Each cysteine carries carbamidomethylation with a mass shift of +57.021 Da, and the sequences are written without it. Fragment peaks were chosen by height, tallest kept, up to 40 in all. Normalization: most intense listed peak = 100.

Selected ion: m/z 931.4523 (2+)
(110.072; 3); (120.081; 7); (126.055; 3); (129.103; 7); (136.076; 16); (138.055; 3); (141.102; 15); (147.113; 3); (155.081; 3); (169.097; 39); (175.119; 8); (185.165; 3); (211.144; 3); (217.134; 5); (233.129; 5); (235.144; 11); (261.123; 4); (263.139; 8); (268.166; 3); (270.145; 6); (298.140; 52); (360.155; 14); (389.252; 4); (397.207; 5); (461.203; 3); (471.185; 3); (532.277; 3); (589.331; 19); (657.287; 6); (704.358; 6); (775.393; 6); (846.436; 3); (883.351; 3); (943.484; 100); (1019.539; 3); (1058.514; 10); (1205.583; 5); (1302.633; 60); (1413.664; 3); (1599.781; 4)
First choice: VYPAEPFDPAADAETLR
Reliability: very strong
Explained intensity: 87%
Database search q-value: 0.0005
Observed mass: 1860.890 Da
Termini: one end was not made by the enzyme
Peak identities:
mz,ion
943.484,y9
1302.633,y12
298.140,internal PAE
169.097,internal PA
589.331,y5
136.076,immonium Y
141.102,internal PA-CO
360.155,internal PFD
235.144,a2
1058.514,y10
263.139,b2
175.119,y1
120.081,immonium F
657.287,internal PAEPFD
775.393,y7
704.358,y6
1205.583,y11
233.129,internal YP-CO
1599.781,y15
261.123,internal YP
389.252,y3
1413.664,y13-H2O
461.203,internal YPAE
846.436,y8

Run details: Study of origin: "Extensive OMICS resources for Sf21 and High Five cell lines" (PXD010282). The study's record names Spodoptera frugiperda and Trichoplusia ni. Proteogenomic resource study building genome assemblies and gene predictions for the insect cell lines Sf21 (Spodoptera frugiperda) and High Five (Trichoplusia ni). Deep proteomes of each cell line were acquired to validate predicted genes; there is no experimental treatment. The sample: strain: Sf21; material: cells; extract: tryptic peptides, high pH reversed-phase prefractionated; method: MaxQuant Andromeda peak list, HCD FTMS. The enzyme used for digestion was trypsin. Fragment m/z values are singly charged equivalents where a charge could be assigned, and as recorded otherwise.